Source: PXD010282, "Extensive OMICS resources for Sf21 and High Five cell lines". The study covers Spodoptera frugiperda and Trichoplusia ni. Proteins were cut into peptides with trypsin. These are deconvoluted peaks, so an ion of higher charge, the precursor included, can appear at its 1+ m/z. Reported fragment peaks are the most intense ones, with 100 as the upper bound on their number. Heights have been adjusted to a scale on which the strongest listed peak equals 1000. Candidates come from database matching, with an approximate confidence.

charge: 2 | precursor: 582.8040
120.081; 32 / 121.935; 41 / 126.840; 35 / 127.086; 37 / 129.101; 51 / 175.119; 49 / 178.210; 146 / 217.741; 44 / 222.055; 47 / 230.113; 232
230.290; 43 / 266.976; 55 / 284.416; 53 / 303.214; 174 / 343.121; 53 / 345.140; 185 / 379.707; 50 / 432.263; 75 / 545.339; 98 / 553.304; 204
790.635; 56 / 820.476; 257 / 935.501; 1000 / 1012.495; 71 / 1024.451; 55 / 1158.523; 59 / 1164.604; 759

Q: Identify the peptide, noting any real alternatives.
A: TQDFQLEKR - 99%

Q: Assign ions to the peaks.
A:
* 175.119 = y1 +R
* 303.214 = y2 +K
* 432.263 = y3 +E
* 545.339 = y4 +L
* 820.476 = y6 +FQ
* 935.501 = y7 +D
* 230.113 = b2 +TQ
* 345.140 = b3 +D
* 1164.604 = precursor
* 120.081 = immonium F

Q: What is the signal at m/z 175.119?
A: At m/z 175.119: y1, corresponding to the last residue (R), charge 1+.

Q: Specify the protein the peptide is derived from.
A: glutamate synthase (NADH) (LOC113502498, A0A7E5WIC2, Trichoplusia ni), residues 1241 to 1249.

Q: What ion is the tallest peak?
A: m/z 935.501, ion y7, the last 7 residues (DFQLEKR), charge 1+.

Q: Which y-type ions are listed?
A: y1, y2, y3, y4, y6 and y7.